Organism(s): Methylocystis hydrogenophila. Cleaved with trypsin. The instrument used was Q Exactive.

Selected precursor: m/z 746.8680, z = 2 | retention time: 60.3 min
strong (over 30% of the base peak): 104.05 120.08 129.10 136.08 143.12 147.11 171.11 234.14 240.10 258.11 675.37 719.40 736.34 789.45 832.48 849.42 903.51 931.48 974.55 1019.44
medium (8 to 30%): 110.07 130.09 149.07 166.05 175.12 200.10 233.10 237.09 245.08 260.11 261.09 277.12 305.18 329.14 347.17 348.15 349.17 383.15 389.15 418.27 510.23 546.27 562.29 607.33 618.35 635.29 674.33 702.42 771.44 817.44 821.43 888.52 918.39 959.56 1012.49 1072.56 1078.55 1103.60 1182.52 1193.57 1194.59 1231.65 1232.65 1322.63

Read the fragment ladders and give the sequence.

The precursor at m/z 746.8680, charge 2+, has a neutral mass of 1491.721 Da.

From the C-terminus, the y series, with water plus one proton (19.018) as its origin:
y1 147.11: +128.09 = K
y2 234.14: +87.03 = S
y3 349.17: +115.03 = D
y5 562.29: +213.12 = maybe G + R, or N + V; order not shown
y6 675.37: +113.08 = L/I
y8 817.44: +142.07 = maybe A + A
y9 931.48: +114.04 = N
y10 1078.55: +147.07 = F
y11 1193.57: +115.02 = D
y12 1322.63: +129.06 = E
Between the last y ion and the whole peptide (MH+): 170.10 = maybe A + V, or G + L/I; order not shown

That gives [170.10]EDFN[142.07]L[213.12]DSK; these steps do not settle the rest. Read L as L or I.

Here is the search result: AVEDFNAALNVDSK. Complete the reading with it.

170.10 Da is AV, whose residues add up to 170.106.
142.07 Da is AA, whose residues add up to 142.074.
213.12 Da is NV, whose residues add up to 213.111.
The whole peptide comes to 1491.721 Da, against 1491.721 measured.

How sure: 99%
Assigned peaks: 143.12 a(2) | 120.08 immonium F | 171.11 b(2) | 931.48 y(9) | 675.37 y(6) | 234.14 y(2) | 147.11 y(1) | 129.10 y(1)-H2O | 562.29 y(5) | 817.44 y(8) | 1322.63 y(12) | 1193.57 y(11) | 349.17 y(3) | 1078.55 y(10) | 130.09 y(1)-NH3 | 329.14 int(NVD)